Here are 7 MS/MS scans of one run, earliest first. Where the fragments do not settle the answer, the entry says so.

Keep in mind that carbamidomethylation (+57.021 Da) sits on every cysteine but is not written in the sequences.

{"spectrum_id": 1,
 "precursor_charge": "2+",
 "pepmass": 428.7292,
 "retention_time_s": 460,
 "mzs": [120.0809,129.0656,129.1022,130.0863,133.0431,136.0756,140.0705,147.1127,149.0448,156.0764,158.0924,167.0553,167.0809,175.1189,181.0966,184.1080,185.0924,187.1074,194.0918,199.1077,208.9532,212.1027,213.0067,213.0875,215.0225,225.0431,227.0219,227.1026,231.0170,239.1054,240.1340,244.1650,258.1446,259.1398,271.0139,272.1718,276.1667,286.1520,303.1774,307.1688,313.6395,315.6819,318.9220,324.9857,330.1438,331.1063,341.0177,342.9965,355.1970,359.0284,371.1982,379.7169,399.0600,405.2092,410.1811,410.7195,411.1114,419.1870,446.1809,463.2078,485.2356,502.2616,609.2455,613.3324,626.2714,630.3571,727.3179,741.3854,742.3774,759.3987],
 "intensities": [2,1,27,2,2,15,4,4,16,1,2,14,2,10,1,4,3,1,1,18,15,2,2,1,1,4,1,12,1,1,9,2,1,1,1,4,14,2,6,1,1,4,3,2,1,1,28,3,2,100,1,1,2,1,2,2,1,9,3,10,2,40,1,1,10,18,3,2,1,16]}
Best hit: PEKPETR (99%)
Peak identities:
- 158.0924: y1-17
- 175.1189: y1
- 199.1077: a2
- 227.1026: b2
- 259.1398: y2-17
- 276.1667: y2
- 307.1688: y5-17^2
- 315.6819: y5^2
- 355.1970: b3
- 371.1982: y6-18^2
- 405.2092: y3
- 485.2356: y4-17
- 502.2616: y4
- 613.3324: y5-17
- 630.3571: y5
- 741.3854: y6-18
- 742.3774: y6-17
- 759.3987: y6

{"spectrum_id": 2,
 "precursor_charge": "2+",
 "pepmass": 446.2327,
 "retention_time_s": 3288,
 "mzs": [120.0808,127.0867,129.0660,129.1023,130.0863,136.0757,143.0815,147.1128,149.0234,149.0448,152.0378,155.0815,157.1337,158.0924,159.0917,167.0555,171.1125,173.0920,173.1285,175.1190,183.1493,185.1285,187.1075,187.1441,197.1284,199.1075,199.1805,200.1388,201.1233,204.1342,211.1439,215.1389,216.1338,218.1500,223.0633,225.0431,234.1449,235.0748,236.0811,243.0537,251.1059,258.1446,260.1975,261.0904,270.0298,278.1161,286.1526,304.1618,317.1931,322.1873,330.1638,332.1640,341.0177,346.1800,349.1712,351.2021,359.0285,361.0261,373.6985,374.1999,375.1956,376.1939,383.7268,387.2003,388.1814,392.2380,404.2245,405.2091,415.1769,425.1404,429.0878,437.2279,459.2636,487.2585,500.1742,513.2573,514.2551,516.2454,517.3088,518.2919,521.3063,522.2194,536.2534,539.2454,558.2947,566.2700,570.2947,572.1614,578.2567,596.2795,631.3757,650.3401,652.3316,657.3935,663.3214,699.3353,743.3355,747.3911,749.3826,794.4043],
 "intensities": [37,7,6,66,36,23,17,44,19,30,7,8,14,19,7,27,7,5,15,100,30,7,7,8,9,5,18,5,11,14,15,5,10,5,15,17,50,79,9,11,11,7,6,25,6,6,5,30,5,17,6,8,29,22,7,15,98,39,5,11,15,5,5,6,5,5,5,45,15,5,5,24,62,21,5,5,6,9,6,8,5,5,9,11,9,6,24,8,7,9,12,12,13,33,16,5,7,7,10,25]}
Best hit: AAPLW(+3.99)DSK (40%)
Peak identities:
- 129.1023: y1-18
- 130.0863: y1-17
- 143.0815: b2
- 147.1128: y1
- 159.0917: imm(W)
- 216.1338: y2-18
- 234.1449: y2
- 349.1712: y3
- 375.1956: y6^2
- 437.2279: precursor-18^2
- 522.2194: y4-17
- 539.2454: y4
- 652.3316: y5
- 749.3826: y6

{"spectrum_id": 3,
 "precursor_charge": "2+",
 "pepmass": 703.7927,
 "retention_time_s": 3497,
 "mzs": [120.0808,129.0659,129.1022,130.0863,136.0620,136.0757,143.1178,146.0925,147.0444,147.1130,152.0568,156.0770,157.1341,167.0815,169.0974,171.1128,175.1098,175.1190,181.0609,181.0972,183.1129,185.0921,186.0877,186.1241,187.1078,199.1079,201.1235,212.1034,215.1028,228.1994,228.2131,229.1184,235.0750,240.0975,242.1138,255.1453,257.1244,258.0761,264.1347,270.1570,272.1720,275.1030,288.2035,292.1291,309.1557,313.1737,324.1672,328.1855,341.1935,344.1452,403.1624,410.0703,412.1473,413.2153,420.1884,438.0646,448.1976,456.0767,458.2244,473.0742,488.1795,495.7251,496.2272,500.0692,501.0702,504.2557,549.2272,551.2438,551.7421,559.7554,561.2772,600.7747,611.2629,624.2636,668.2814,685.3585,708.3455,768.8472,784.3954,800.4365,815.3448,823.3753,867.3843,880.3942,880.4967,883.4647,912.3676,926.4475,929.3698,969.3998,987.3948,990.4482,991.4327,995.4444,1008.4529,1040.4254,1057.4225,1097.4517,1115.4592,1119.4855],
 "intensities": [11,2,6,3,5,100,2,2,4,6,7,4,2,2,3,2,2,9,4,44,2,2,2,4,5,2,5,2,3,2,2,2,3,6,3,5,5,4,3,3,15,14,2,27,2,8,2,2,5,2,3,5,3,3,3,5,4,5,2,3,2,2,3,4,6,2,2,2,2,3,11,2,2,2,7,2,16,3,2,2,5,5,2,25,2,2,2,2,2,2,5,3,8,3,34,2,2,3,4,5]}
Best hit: YQQGDFGYCP(+15.99)R (65%)
Peak identities:
- 120.0808: imm(F)
- 136.0757: imm(Y)
- 175.1190: y1
- 264.1347: a2
- 270.1570: y2-18
- 275.1030: b2-17
- 292.1291: b2
- 403.1624: b3-17
- 420.1884: b3
- 448.1976: y3
- 549.2272: y9-18^2
- 611.2629: y4
- 668.2814: y5
- 815.3448: y6
- 912.3676: y7-18
- 987.3948: y8
- 1097.4517: y9-18
- 1115.4592: y9

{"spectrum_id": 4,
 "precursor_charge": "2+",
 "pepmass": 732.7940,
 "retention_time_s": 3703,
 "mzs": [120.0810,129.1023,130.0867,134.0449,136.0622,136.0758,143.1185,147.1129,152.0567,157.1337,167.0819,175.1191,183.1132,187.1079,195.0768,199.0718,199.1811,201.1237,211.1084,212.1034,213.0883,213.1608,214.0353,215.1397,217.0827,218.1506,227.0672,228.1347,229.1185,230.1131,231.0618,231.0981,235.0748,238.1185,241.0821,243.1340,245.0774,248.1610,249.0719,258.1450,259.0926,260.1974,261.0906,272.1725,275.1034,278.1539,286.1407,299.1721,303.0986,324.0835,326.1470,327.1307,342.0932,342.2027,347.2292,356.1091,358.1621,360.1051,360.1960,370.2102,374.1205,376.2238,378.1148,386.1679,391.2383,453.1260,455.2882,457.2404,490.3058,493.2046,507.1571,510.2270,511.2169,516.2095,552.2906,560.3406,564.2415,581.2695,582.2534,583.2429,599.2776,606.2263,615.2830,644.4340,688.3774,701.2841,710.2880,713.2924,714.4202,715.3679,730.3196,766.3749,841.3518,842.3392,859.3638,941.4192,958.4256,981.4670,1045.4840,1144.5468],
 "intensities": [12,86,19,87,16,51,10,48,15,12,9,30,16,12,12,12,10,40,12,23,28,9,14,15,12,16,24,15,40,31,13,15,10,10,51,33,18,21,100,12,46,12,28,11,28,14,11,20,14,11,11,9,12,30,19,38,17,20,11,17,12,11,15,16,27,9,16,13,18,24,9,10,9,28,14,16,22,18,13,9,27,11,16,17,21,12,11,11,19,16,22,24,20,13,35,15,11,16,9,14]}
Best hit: QTNPSAMEVEEDD (99%)
Peak identities:
- 134.0449: y1
- 212.1034: b2-18
- 213.0883: b2-17
- 230.1131: b2
- 231.0618: y2-18
- 249.0719: y2
- 326.1470: b3-18
- 327.1307: b3-17
- 356.1091: int EED-18
- 358.1621: int EVE
- 360.1051: y3-18
- 374.1205: int EED
- 378.1148: y3
- 507.1571: y4
- 510.2270: b5-18
- 511.2169: b5-17
- 516.2095: int PSAME
- 581.2695: b6-18
- 582.2534: b6-17
- 599.2776: b6
- 606.2263: y5
- 615.2830: int PSAMEV
- 713.2924: b7-17
- 730.3196: b7
- 841.3518: b8-18
- 842.3392: b8-17
- 859.3638: b8
- 958.4256: b9

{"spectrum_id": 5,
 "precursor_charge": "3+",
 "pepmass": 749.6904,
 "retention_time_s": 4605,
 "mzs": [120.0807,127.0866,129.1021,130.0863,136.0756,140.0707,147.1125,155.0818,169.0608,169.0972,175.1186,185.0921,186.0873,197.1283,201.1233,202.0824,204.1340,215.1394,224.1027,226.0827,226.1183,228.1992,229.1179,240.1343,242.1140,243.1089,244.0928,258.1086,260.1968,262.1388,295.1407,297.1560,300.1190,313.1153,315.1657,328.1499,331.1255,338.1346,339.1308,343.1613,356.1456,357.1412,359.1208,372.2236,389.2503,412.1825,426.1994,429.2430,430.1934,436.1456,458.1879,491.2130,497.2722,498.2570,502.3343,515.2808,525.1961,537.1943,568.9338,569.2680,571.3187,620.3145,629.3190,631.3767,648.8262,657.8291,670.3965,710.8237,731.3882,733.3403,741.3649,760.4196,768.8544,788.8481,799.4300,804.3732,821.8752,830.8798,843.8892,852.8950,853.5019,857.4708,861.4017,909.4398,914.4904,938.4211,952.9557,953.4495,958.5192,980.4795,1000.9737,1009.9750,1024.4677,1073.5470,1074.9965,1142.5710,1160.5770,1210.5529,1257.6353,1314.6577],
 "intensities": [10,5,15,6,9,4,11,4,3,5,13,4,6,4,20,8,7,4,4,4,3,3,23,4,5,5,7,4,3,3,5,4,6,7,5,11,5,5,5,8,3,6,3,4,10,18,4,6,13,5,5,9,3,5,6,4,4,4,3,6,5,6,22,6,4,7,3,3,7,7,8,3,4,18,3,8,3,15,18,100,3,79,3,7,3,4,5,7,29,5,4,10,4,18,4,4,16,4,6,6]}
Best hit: VENSIPAAGETQNVEVAAGPAGK, carrying a calcium ion in place of two protons (+37.947 Da) at an undetermined site (90%)
Peak identities:
- 129.1021: y1-18
- 130.0863: y1-17
- 147.1125: y1
- 201.1233: a2
- 204.1340: y2
- 226.1183: int AGP
- 229.1179: b2
- 240.1343: int PAA
- 297.1560: int PAAG
- 313.1153: int ENS-18
- 315.1657: a3
- 331.1255: int ENS
- 343.1613: b3
- 372.2236: y4
- 412.1825: b4-18
- 429.2430: y5
- 430.1934: b4
- 498.2570: y11-17^2
- 571.3187: y7
- 768.8544: y16^2
- 799.4300: y9
- 804.3732: y17^2
- 843.8892: y18-18^2
- 852.8950: y18^2
- 909.4398: y19^2
- 952.9557: y20^2
- 953.4495: y20^2 M+1
- 1000.9737: y21-18^2
- 1009.9750: y21^2

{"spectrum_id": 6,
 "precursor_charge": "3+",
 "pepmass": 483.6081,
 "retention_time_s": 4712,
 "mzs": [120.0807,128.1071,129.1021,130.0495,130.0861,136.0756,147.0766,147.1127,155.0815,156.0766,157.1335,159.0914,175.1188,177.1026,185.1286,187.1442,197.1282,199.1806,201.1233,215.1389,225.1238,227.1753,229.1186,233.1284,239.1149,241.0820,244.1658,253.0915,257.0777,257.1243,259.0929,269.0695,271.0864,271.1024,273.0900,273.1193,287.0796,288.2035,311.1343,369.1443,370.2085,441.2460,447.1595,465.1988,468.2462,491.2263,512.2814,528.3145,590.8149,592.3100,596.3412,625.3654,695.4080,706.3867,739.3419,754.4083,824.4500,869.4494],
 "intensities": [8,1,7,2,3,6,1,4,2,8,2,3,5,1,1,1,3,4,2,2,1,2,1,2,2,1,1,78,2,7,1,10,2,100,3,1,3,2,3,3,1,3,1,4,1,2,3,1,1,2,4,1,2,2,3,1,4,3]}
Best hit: KPLQEVEIAAITH (90%)
Peak identities:
- 156.0766: y1
- 239.1149: y2-18
- 257.1243: y2
- 370.2085: y3
- 441.2460: y4
- 512.2814: y5
- 596.3412: b5
- 625.3654: y6
- 695.4080: b6
- 754.4083: y7
- 824.4500: b7

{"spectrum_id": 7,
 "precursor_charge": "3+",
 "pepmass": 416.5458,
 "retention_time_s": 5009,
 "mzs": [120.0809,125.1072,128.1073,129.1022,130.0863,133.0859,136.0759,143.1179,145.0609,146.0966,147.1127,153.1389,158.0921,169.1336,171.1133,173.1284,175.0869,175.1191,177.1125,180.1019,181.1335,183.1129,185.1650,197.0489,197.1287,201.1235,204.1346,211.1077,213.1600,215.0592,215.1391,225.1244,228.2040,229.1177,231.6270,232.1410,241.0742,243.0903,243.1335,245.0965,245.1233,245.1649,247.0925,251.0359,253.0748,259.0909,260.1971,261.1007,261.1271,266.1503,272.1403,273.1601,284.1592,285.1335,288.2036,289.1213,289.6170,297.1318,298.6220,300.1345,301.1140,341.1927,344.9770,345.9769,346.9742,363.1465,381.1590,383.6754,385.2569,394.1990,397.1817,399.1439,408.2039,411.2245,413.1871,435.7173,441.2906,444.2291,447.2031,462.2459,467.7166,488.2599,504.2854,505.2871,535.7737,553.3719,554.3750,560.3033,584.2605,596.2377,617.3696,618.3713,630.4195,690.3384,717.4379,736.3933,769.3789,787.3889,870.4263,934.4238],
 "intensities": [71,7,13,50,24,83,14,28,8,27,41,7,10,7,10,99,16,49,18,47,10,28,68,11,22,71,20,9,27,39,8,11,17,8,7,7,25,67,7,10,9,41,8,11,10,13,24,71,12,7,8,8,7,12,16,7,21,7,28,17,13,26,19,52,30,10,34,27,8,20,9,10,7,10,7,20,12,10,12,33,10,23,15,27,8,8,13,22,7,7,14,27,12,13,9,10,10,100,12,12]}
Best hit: LSLM(+15.99)PW(+15.99)FHGK (75%)
Peak identities:
- 120.0809: imm(F)
- 129.1022: y1-18
- 130.0863: y1-17
- 147.1127: y1
- 173.1284: a2
- 183.1129: b2-18
- 201.1235: b2
- 204.1346: y2
- 341.1927: y3
- 394.1990: y6^2
- 435.7173: y7-64^2
- 447.2031: int PW(+15.99)F
- 467.7166: y7^2
- 488.2599: y4
- 584.2605: int PW(+15.99)FH
- 690.3384: y5
- 787.3889: y6
- 870.4263: y7-64
- 934.4238: y7

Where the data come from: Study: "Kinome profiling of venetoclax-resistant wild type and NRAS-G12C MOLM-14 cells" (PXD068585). Species of origin: Homo sapiens. The study asks how acute myeloid leukemia cells become resistant to venetoclax and gilteritinib, with RAS pathway stimulation as the suspected cause. Kinome profiling by multiplexed kinase inhibitor bead enrichment compared MOLM-14 cells with wild type or G12C-mutant NRAS, either treatment-naive or venetoclax resistant. The sample: strain: MOLM-14; material: cells; genotype: NRAS G12C; extract: multiplexed kinase inhibitor bead enrichment. Protease: trypsin. MS/MS on Q Exactive HF, fragmentation by HCD.